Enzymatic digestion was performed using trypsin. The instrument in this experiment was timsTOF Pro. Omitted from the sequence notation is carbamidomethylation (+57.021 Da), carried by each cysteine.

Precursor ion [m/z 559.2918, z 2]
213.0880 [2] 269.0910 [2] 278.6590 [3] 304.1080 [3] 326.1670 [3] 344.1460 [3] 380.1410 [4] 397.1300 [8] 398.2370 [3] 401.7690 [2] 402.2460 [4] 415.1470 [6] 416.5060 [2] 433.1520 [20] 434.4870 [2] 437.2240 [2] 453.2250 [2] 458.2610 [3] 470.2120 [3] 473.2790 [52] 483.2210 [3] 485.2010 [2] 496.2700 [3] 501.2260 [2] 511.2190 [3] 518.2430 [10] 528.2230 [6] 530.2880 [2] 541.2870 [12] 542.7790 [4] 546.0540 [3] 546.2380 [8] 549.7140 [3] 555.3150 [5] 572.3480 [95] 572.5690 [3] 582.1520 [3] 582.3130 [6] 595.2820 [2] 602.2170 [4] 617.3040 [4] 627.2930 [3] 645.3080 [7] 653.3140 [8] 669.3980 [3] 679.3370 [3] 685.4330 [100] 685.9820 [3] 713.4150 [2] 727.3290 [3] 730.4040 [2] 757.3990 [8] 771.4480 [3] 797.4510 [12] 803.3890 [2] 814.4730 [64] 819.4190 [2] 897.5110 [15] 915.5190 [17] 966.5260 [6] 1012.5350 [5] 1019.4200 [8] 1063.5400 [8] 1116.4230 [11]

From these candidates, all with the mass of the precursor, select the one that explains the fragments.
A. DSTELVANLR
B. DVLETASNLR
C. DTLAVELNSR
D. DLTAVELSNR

A (DSTELVANLR). The matched b and y ions number 11 for A, 1 for B, 0 for C and 0 for D.

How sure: 99%
Peak annotations: y6 685.4330, y5 572.3480, y7 814.4730, y4 473.2790, b4 433.1520, y8 915.5190, y8-H2O 897.5110, y7-NH3 797.4510, a5 518.2430, b5 546.2380, b6 645.3080, b5-H2O 528.2230, b4-H2O 415.1470, y5-NH3 555.3150, y3 402.2460, int LVAN 398.2370, b6-H2O 627.2930, b3 304.1080, y8++ 458.2610